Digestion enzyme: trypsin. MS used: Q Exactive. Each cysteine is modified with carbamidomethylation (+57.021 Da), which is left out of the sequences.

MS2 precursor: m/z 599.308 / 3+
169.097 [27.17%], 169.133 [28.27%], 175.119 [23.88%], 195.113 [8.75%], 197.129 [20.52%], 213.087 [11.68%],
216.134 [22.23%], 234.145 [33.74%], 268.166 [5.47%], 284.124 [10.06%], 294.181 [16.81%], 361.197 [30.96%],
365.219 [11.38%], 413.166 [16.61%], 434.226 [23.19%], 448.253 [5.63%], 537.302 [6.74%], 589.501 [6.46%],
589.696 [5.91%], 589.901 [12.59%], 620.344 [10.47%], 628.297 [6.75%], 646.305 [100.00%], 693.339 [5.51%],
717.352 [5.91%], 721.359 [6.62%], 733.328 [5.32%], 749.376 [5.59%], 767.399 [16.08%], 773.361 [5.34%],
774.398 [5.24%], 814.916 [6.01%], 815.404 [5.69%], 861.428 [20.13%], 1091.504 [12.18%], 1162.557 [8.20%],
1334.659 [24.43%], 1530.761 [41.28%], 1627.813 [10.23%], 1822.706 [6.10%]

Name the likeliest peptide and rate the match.
PAPPVATATESKPDAESK
Estimated confidence: very strong, 99%
Next best: none found

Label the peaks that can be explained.
646.305: y6; 1530.761: y15; 234.145: y2; 169.133: int PV-28; 169.097: b2; 1334.659: y13; 434.226: y4; 216.134: y2-18; 197.129: int PV; 861.428: y8; 294.181: int PPV; 413.166: int PDAE; 213.087: int PD; 365.219: int APPV; 1627.813: y16; 284.124: int PDA; 195.113: int PP; 1162.557: y11; 628.297: y6-18; 537.302: int PPVATA; 717.352: y14^2; 268.166: int PVA; 774.398: y7

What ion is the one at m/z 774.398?
m/z 774.398, ion y7, the last 7 residues (KPDAESK), charge 1+.